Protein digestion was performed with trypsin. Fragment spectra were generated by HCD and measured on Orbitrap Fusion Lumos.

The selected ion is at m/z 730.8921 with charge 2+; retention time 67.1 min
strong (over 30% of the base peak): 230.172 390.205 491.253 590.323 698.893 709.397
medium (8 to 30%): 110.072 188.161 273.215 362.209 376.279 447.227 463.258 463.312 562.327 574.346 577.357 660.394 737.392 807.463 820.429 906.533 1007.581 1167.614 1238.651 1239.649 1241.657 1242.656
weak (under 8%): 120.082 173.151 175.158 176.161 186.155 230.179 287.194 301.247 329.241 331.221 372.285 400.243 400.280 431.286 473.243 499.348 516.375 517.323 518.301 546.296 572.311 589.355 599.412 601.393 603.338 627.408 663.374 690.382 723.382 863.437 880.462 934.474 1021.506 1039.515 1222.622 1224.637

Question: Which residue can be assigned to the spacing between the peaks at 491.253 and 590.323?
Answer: The residue matching the gap of 99.070 is valine (V), residue mass 99.068.

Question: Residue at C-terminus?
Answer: Lysine [K].

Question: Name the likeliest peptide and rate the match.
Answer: [TMT6plex]-C[Carbamidomethyl]TVFM[Oxidation]NSK[TMT6plex] - 99%

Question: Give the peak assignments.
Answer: 120.082 is immonium F, 230.172 is intact tag, 362.209 is a1, 376.279 is y1, 390.205 is b1, 463.258 is a2, 463.312 is y2, 473.243 is b2-18, 491.253 is b2, 562.327 is a3, 572.311 is b3-18, 577.357 is y3, 590.323 is b3, 660.394 is y4-64, 698.893 is prec-64^2, 709.397 is a4, 737.392 is b4, 807.463 is y5-64, 820.429 is b5-64, 906.533 is y6-64, 934.474 is b6-64, 1007.581 is y7-64, 1021.506 is b7-64

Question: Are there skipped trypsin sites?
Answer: Count: 0.